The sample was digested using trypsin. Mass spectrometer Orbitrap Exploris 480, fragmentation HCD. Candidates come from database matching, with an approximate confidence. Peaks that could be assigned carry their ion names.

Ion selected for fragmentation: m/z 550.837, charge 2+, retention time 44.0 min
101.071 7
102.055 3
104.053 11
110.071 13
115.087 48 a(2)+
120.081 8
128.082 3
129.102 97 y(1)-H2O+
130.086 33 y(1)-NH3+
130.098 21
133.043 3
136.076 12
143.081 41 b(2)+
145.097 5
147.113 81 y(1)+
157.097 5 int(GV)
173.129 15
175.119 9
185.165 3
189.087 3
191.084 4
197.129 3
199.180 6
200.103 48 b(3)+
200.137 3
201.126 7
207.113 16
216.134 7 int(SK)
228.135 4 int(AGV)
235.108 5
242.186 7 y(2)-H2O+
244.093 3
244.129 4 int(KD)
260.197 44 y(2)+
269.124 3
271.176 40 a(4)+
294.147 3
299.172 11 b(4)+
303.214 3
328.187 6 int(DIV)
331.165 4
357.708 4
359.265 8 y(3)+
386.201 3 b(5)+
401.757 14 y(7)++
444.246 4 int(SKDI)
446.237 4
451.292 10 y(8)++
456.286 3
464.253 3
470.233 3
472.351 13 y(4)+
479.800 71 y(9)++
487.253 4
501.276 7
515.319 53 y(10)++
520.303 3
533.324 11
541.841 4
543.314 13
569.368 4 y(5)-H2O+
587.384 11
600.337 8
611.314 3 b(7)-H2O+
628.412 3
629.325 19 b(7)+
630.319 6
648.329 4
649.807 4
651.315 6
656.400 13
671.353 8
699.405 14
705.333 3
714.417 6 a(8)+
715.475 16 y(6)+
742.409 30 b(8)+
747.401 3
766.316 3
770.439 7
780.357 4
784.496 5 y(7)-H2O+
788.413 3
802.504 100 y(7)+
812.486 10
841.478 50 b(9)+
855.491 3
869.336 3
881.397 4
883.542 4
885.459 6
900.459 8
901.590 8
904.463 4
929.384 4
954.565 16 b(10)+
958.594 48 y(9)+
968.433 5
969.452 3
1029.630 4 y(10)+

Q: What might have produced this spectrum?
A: AAGVSKDIVLK
Confidence: 99%
Competing matches: nothing close

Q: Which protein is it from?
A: RNA methyltransferase (DWW10_09575, A0A412YBA6, Bacteroides intestinalis), residues 275 to 285; it is shared, with other genes numbering 18.